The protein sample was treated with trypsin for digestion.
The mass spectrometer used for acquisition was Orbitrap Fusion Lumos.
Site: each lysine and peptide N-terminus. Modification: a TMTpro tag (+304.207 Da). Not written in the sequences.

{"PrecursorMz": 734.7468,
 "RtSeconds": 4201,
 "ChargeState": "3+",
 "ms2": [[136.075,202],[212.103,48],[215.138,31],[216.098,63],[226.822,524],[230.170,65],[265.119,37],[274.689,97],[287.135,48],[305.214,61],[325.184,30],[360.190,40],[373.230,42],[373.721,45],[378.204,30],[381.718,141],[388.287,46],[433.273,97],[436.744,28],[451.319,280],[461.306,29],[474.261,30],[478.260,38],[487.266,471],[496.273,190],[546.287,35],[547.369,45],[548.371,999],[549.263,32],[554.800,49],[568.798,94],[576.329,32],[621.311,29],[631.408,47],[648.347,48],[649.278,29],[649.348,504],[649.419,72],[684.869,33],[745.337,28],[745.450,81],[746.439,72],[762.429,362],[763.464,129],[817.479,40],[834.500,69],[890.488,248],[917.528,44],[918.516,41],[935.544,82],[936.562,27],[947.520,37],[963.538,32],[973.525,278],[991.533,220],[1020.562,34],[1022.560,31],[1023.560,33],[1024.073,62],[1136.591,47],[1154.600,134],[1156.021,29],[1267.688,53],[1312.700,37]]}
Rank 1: QTDLQTYLTANTPK
Match confidence: 0.99
Calculated mass: 2201.2189 Da
Mass error: -0.1 ppm
Matched intensity: 66%
Observed mass: 2201.219 Da
Ions assigned:
136.075,Imm-Y
215.138,LT internal
216.098,NT internal
265.119,TY internal
274.689,y2++
287.135,TAN internal
305.214,whole tag
360.190,TYL-H2O internal
373.230,y4-H2O++
373.721,y4-NH3++
378.204,TYL internal
433.273,b1
451.319,y1
548.371,y2
631.408,y3-H2O
649.348,b3
649.419,y3
745.450,y4-H2O
746.439,y4-NH3
762.429,b4
763.464,y4
817.479,y5-NH3
834.500,y5
890.488,b5
917.528,y6-H2O
918.516,y6-NH3
935.544,y6
963.538,a6
973.525,b6-H2O
991.533,b6
1136.591,b7-H2O
1154.600,b7
1267.688,b8